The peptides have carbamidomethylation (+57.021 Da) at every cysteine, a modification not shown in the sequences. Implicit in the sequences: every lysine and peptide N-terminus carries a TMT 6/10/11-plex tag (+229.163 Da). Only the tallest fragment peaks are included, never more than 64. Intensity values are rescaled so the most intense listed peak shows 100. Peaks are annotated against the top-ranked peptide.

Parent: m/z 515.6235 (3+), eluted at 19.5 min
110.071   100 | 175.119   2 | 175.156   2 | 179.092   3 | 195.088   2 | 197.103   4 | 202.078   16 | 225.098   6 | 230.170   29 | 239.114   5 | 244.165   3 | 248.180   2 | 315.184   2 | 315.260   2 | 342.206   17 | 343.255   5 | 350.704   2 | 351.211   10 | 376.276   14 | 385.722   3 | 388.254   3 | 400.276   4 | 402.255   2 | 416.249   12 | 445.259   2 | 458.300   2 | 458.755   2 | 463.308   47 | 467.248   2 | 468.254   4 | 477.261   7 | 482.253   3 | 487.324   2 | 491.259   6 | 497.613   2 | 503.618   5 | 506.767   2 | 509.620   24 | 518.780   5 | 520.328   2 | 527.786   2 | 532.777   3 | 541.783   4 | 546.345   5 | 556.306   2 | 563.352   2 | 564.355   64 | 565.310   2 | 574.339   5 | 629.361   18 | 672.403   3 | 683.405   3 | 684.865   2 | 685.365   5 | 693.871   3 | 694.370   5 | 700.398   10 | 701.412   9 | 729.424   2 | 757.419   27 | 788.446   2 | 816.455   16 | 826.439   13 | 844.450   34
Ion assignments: 376.276 is y1; 463.308 is y2; 564.355 is y3; 701.412 is y4; 351.211 is y4^2+; 788.446 is y5; 458.755 is y7^2+; 565.310 is y9^2+; 416.249 is b1; 629.361 is b3; 700.398 is b4; 757.419 is b5; 844.450 is b6; 491.259 is b7^2+; 541.783 is b8^2+; 546.345 is y3-H2O; 683.405 is y4-H2O; 342.206 is y4-H2O^2+; 385.722 is y5-H2O^2+; 506.767 is y8-H2O^2+; 556.306 is y9-H2O^2+; 826.439 is b6-H2O; 482.253 is b7-H2O^2+; 532.777 is b8-H2O^2+; 388.254 is a1; 487.324 is a2; 672.403 is a4; 729.424 is a5; 816.455 is a6; 509.620 is precursor-H2O^3+; 197.103 is int. SH-CO; 225.098 is int. SH; 239.114 is int. HT; 110.071 is imm(H); 230.170 is intact tag
Plausible peptides:
* WVNAGSHTSK 99%
Modifications: only the fixed ones
Molecular formula: C63[13C]8H111N17[15N]2O19
Mass error: -1.7 ppm
Explained intensity: 84%
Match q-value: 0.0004
Residues the ladder does not order: V2-N3

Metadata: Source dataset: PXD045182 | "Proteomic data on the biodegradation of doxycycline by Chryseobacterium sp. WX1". The specimen is from Chryseobacterium sp. P567. Sample details: strain: WX1; material: cells; time: 24 h; medium: doxycycline degradation medium. Enzyme used for proteolysis: trypsin. Instrument = Orbitrap Exploris 480; fragmentation = HCD.